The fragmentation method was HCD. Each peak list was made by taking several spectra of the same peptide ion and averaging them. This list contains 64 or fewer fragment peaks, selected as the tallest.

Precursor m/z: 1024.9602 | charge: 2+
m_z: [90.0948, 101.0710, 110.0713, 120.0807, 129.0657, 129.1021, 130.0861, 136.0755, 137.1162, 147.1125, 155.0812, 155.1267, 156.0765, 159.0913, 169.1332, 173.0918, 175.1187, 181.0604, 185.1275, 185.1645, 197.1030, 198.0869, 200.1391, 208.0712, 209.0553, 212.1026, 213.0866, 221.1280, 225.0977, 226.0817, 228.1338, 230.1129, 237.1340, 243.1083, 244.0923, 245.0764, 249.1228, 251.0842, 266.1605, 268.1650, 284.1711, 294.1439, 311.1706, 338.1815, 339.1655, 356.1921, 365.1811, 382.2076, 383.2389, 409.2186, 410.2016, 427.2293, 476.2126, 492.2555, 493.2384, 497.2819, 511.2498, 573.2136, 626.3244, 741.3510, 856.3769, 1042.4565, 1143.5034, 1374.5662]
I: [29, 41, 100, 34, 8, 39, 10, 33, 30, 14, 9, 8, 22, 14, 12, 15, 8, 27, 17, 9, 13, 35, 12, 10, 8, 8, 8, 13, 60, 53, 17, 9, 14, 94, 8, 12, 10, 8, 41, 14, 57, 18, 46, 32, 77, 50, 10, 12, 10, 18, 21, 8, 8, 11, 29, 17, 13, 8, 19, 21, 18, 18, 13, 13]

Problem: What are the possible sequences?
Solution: QNLATFCQTWDDENVHK
Match confidence: very strong

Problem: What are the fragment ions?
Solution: [(101.07, "a1"), (110.07, "immonium H"), (120.08, "immonium F"), (129.10, "y1-H2O"), (130.09, "y1-NH3"), (147.11, "y1"), (155.08, "AT-H2O internal"), (159.09, "immonium W"), (173.09, "AT internal"), (185.13, "LA internal"), (200.14, "NL-CO internal"), (212.10, "QT-H2O internal"), (221.13, "TF-CO internal"), (225.10, "b2-H2O"), (226.08, "b2-NH3"), (228.13, "NL internal"), (230.11, "QT internal"), (237.13, "VH internal"), (243.11, "b2"), (244.09, "EN internal"), (245.08, "DE internal"), (249.12, "TF internal"), (251.08, "FC internal"), (266.16, "y2-H2O"), (284.17, "y2"), (338.18, "b3-H2O"), (339.17, "b3-NH3"), (356.19, "b3"), (383.24, "y3"), (409.22, "b4-H2O"), (410.20, "b4-NH3"), (427.23, "b4"), (497.28, "y4"), (511.25, "b5-NH3"), (626.32, "y5"), (741.35, "y6"), (856.38, "y7"), (1042.46, "y8"), (1143.50, "y9"), (1374.57, "y11")]

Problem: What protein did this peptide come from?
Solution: Glutamate decarboxylase alpha (gadA, P69908), residues 58 to 74 (not unique: other genes encoding it, 1).

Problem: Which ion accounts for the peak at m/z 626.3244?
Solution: The peak at m/z 626.3244 is the ion y5, which here means the last 5 residues (ENVHK), charge 1+.